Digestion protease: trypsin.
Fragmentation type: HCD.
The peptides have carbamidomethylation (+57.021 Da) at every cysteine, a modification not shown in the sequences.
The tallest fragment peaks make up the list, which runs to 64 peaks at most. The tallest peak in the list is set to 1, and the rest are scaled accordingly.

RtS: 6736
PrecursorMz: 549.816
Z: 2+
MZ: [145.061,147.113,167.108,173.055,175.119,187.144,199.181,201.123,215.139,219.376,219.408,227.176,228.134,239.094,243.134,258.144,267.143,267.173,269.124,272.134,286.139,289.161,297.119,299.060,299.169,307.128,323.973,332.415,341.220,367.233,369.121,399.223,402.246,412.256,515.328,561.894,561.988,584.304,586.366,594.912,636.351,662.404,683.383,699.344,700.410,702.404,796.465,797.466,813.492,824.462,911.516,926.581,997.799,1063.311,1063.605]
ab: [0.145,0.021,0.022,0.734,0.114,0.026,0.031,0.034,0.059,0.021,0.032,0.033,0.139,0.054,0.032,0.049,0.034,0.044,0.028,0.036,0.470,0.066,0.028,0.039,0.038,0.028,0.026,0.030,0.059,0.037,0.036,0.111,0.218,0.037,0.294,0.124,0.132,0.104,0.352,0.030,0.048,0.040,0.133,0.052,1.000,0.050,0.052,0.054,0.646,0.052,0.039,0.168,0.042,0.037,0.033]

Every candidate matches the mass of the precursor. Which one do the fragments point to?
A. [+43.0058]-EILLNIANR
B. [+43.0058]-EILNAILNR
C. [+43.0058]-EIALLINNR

Option B: [+43.0058]-EILNAILNR. Per candidate, the matched b and y ions number 8 for A, 12 for B and 6 for C.

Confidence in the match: 99%
Peak assignments: a_1 (145.061), b_1 (173.055), y_1 (175.119), internal-IL-28 (199.181), internal-IL (227.176), internal-LN (228.134), a_2 (258.144), y_2-17 (272.134), b_2 (286.139), y_2 (289.161), internal-LNA (299.169), internal-ILN (341.220), b_3 (399.223), y_3 (402.246), internal-ILNA (412.256), y_4 (515.328), b_5 (584.304), y_5 (586.366), y_6-17 (683.383), y_6 (700.410), y_7-17 (796.465), y_7-17 iso1 (797.466), y_7 (813.492), y_8 (926.581)